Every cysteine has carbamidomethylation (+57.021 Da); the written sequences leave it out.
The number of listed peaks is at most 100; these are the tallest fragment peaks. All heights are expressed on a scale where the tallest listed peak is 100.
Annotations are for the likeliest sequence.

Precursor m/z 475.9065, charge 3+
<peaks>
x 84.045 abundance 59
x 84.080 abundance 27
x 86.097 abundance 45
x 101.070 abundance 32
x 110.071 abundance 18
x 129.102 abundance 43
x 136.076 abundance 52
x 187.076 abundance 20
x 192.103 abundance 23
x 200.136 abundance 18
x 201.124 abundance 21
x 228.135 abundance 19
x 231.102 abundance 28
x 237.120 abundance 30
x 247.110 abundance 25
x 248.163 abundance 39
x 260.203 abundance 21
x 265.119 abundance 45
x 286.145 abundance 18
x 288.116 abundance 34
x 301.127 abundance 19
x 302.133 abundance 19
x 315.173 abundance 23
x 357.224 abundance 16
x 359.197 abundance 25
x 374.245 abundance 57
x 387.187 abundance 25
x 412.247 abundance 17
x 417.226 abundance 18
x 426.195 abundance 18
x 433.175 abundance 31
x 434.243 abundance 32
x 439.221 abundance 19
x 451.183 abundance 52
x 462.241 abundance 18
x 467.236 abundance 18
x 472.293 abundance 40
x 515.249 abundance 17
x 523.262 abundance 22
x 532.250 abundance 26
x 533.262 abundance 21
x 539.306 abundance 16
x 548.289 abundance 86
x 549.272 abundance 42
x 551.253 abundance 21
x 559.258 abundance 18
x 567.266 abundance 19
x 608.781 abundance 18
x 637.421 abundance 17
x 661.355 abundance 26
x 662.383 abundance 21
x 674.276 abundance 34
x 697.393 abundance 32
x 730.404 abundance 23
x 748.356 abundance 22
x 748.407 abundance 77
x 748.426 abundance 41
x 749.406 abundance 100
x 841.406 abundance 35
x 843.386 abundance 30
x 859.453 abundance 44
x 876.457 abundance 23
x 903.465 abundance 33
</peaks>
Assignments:
- y4, 548.289
- y6, 748.407
- immonium E-H2O, 84.045
- immonium Y, 136.076
- b4, 451.183
- b2, 265.119
- immonium L/I, 86.097
- y1-H2O, 129.102
- y2, 248.163
- immonium Q, 101.070
- y3, 434.243
- b4-H2O, 433.175
- a2, 237.120
- immonium K-NH3, 84.080
- y5, 661.355
- b5-H2O, 532.250
- TEGV internal, 387.187
- b2-H2O, 247.110
- y7, 876.457
Peptide call: YTEGVQSLNWTK (almost certain, 99%)
Modifications: none; Monoisotopic mass: 1424.6936 Da; Mass error: +2.9 ppm; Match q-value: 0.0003; Protein: FACT complex subunit SPT16 (SUPT16H, Q9Y5B9); Observed mass: 1424.698 Da

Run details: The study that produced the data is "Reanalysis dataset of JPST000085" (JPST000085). The sample material stems from Homo sapiens. Sample conditions: strain: 585A1 induced pluripotent stem cell line; material: cells. The peptides come from proteins digested with trypsin. Spectra were acquired on TripleTOF 5600.